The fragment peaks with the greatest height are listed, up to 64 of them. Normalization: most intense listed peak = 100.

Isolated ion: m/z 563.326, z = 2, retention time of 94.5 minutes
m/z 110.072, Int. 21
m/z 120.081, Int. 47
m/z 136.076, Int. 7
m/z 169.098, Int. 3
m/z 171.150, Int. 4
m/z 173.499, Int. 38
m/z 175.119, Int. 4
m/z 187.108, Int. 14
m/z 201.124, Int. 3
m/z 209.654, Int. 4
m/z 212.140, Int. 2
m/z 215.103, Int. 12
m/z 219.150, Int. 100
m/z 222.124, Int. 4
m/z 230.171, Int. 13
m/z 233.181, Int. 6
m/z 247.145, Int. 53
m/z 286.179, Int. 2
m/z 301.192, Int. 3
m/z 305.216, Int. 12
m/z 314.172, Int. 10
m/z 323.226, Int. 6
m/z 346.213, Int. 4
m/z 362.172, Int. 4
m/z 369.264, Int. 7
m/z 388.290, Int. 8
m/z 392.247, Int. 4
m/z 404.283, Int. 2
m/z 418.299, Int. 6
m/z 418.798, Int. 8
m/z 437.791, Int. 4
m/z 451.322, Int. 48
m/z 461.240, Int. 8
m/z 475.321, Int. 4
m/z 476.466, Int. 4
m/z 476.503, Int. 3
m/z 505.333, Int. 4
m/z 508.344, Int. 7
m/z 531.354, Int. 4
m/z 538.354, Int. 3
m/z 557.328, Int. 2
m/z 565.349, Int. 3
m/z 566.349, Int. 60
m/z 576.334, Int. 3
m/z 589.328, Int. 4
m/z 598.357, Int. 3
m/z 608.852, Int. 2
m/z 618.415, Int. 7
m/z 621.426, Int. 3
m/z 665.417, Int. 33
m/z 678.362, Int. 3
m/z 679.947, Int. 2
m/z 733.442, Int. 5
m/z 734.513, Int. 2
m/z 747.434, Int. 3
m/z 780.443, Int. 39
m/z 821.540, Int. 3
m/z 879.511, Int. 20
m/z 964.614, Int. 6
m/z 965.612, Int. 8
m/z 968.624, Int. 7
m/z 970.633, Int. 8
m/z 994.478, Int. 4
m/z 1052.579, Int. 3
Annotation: 451.32: y1 +K(+304.21) | 566.35: y2 +D | 665.42: y3 +V | 780.44: y4 +D | 879.51: y5 +V | 247.15: b2 +FV | 346.21: b3 +V | 461.24: b4 +D | 219.15: a2 | 187.11: int(VD-CO) | 215.10: int(VD) | 314.17: int(VVD) | 120.08: immonium F | 305.22: whole tag
Ranked matches:
#1 FVVDVDK(+304.21), probability 95%
Modifications: a TMTpro tag on K7 | Molecular formula: C46[13C]7H85N9[15N]2O15 | Explained intensity: 63% | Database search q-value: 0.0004 | From protein: 26S proteasome regulatory subunit 8 (Psmc5, P62196) | Position in protein: 95-101 | Species: Mus musculus | Measured neutral mass: 1124.637 Da | Order not shown by the fragments: F1-V2

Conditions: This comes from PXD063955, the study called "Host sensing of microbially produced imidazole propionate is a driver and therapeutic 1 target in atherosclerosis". Sample source (organism): Mus musculus. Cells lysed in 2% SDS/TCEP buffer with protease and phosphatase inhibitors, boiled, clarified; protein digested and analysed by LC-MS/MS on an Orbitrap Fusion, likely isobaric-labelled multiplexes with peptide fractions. Enzyme: trypsin. Spectra were acquired by HCD fragmentation; the instrument was Orbitrap Fusion.